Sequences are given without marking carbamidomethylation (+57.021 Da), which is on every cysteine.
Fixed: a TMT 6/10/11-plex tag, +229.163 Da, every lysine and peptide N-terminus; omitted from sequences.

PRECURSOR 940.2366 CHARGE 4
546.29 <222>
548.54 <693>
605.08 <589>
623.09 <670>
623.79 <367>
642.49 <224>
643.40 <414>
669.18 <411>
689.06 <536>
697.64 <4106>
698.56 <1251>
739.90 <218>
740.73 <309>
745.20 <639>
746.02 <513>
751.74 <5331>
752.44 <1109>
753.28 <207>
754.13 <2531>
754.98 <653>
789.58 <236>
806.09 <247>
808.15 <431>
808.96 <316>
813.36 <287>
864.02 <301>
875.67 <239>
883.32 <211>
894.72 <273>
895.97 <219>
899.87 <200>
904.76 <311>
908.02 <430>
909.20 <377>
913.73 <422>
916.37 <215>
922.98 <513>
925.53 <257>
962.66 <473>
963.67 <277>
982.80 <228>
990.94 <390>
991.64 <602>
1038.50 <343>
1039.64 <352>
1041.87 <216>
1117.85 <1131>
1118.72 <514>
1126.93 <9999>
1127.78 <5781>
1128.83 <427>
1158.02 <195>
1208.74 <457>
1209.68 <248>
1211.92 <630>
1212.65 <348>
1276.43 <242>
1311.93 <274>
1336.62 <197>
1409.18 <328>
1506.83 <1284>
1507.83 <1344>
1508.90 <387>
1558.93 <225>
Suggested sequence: GDSGPP[Oxidation]GPQGLQGIP[Oxidation]GTGGPP[Oxidation]GENGKP[Oxidation]GEP[Oxidation]GPK (prob. 0.25)
Fragment matches: b4 (546.29); b13^2 (697.64); y19^3 (751.74); b14^2 (754.13); b7 (813.36); b9 (1038.50); y19-H2O^2 (1117.85); y19^2 (1126.93); b11 (1208.74); b11+i (1209.68); b12 (1336.62); b14 (1506.83); b14+i (1507.83)

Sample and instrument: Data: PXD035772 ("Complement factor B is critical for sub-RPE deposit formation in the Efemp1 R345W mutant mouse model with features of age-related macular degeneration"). Taxon: Mus musculus. Cleavage enzyme: trypsin. Fragmentation by CID; spectra measured on Orbitrap Fusion Lumos. Fragment tolerance: 0.5 m/z.